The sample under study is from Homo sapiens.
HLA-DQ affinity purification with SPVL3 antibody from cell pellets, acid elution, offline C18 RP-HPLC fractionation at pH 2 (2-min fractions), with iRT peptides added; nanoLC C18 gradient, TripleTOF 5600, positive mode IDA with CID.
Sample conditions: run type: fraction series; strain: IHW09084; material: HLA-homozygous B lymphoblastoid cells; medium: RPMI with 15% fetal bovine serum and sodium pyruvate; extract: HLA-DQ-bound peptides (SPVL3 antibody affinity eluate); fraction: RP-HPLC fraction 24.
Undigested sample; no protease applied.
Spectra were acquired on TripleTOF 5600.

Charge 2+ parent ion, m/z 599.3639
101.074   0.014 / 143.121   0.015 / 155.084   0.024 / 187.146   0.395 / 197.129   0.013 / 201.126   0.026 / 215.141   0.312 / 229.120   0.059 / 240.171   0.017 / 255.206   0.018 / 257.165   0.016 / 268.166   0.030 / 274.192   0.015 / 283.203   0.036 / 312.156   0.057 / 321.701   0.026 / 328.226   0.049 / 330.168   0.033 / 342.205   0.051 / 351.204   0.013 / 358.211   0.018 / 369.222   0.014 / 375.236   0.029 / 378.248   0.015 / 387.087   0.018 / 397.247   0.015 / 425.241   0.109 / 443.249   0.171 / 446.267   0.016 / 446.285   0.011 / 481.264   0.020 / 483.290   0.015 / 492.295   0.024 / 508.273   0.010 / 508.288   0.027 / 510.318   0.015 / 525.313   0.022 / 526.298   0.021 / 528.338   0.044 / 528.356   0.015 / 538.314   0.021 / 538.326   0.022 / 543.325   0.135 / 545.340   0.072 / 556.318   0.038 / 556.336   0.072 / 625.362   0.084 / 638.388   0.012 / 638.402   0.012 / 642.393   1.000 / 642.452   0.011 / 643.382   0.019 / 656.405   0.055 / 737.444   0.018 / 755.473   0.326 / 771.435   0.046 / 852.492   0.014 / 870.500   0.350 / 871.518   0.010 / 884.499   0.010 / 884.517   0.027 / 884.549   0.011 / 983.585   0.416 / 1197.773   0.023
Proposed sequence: TLIDLPGITRV
How sure: moderate
Not ruled out: TIIDLPGITRV (very low)
I/L variants: identical fragment masses.
Precursor neutral mass: 1196.713 Da
Peak annotations under the best match: a2 (187.146), b2-H2O (197.129), b2 (215.141), internal ID (229.120), y2-NH3 (257.165), internal LPG (268.166), y2 (274.192), y6^2 (321.701), b3 (328.226), internal LID (342.205), y3-NH3 (358.211), y3 (375.236), y7^2 (378.248), b4-H2O (425.241), b4 (443.249), y9-H2O^2 (483.290), y9^2 (492.295), internal PGITR (525.313), a5 (528.338), b5-H2O (538.326), y5 (545.340), b5 (556.336), y6-NH3 (625.362), y6 (642.393), y7 (755.473), y8-H2O (852.492), y8 (870.500), y9 (983.585)